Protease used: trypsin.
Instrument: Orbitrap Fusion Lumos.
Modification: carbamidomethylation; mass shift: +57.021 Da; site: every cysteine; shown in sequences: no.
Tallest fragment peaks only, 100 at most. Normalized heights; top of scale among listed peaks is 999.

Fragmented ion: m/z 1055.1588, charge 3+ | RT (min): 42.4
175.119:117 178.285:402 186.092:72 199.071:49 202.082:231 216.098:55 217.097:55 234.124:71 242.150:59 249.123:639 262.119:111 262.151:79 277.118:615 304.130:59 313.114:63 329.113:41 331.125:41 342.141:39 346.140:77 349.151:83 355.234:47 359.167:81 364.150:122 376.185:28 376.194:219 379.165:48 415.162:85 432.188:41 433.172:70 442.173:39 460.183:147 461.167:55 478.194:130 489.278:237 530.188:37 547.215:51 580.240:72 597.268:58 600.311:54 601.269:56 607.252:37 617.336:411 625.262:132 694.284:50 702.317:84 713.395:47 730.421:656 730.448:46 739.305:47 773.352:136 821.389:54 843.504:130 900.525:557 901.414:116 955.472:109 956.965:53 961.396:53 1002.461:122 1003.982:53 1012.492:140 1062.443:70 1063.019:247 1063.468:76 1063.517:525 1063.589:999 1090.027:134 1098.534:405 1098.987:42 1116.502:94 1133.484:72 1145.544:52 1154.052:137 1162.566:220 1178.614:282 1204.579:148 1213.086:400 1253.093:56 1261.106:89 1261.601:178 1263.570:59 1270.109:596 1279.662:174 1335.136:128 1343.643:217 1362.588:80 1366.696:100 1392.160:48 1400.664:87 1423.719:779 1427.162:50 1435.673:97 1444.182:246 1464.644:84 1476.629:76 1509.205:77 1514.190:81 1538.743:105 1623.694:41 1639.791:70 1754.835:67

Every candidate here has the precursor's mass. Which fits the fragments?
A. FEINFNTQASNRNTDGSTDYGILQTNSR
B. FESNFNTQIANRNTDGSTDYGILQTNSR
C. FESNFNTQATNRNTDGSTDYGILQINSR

C, namely FESNFNTQATNRNTDGSTDYGILQINSR. Match counts for b and y ions: 5 for A, 15 for B and 30 for C.

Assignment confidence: confident
Interpreted peaks: {"175.119": "y1 +R", "262.151": "y2 +S", "376.194": "y3 +N", "489.278": "y4 +I", "617.336": "y5 +Q", "730.421": "y6 +L", "843.504": "y7 +I", "900.525": "y8 +G", "1063.589": "y9 +Y", "1178.614": "y10 +D", "1279.662": "y11 +T", "1366.696": "y12 +S", "1423.719": "y13 +G", "1538.743": "y14 +D", "1639.791": "y15 +T", "955.472": "y17(2+) +RN", "1012.492": "y18(2+) +N", "1063.019": "y19(2+) +T", "1098.534": "y20(2+) +A", "1162.566": "y21(2+) +Q", "1213.086": "y22(2+) +T", "1270.109": "y23(2+) +N", "1343.643": "y24(2+) +F", "1400.664": "y25(2+) +N", "1444.182": "y26(2+) +S", "277.118": "b2 +FE", "364.150": "b3 +S", "478.194": "b4 +N", "625.262": "b5 +F", "739.305": "b6 +N", "359.167": "y3-17", "600.311": "y5-17", "713.395": "y6-17", "1003.982": "y18-17(2+)", "1090.027": "y20-17(2+)", "1154.052": "y21-17(2+)", "1204.579": "y22-17(2+)", "1261.106": "y23-18(2+)", "1261.601": "y23-17(2+)", "1335.136": "y24-17(2+)", "1392.160": "y25-17(2+)", "1435.673": "y26-17(2+)", "346.140": "b3-18", "460.183": "b4-18", "461.167": "b4-17", "607.252": "b5-18", "249.123": "a2", "597.268": "a5", "202.082": "internal SN", "216.098": "internal NT", "234.124": "internal NF-28", "242.150": "internal LQ", "262.119": "internal NF", "313.114": "internal ESN-18", "331.125": "internal ESN", "349.151": "internal SNF", "355.234": "internal ILQ", "1063.517": "y19(2+) 13C"}